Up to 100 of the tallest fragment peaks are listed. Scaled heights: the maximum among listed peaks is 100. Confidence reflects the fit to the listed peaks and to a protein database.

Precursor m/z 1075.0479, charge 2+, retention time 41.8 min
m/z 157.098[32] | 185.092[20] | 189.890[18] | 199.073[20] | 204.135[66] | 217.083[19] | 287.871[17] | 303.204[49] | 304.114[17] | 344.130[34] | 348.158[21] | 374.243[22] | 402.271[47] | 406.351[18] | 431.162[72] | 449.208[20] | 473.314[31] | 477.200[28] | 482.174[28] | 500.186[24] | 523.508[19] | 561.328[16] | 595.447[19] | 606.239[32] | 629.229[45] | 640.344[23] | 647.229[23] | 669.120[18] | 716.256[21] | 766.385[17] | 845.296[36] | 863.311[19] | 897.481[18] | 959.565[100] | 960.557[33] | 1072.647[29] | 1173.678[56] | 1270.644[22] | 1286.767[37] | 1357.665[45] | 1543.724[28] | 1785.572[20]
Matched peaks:
204.135,y2 +GK
303.204,y3 +V
402.271,y4 +V
473.314,y5 +A
959.565,y10
1072.647,y11 +I
1173.678,y12 +T
1286.767,y13 +L
344.130,b3 +C(+39.99)SL
431.162,b4 +S
647.229,b6 +SE
863.311,b8 +SE
500.186,b5-H2O
629.229,b6-H2O
716.256,b7-H2O
845.296,b8-H2O
157.098,int(VG)
199.073,int(SE-H2O)
217.083,int(SE)
304.114,int(SSE)
Putative peptide: C(+39.99)SLSSESELTISNTALAVVGK
Confidence: possible, 40%
Measured neutral mass: 2148.081 Da

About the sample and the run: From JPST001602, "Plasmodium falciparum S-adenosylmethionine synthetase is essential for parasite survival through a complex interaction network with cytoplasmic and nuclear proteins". Sample details: organism: Plasmodium falciparum; strain: NF54; extract: streptavidin pull-down of biotinylated proteins; method: nanoLC-MS/MS Orbitrap Exploris 480 DDA positive mode. Proteins were proteolysed with trypsin. The peptide ions were fragmented by HCD.